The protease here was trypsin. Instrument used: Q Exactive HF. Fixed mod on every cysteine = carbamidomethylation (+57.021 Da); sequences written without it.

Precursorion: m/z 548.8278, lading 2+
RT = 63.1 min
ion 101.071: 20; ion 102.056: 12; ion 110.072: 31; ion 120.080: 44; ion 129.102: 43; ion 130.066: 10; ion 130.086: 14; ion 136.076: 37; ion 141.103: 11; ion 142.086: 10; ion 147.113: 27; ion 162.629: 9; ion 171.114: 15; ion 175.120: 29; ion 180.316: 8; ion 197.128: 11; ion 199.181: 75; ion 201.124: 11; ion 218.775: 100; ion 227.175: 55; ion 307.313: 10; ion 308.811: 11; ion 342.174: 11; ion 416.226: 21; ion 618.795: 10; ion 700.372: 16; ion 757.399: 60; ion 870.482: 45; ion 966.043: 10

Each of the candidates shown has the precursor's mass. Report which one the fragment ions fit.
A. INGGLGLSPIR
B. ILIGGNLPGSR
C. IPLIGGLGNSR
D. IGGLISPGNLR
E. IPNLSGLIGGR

Choice B, ILIGGNLPGSR. b and y ions matched: 2 for A, 6 for B, 1 for C, 2 for D and 1 for E.

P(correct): 99%
Peak labels: 171.114 IG internal | 175.120 y1 | 199.181 a2 | 227.175 b2 | 342.174 y7-NH3++ | 416.226 y4 | 700.372 y7 | 757.399 y8 | 870.482 y9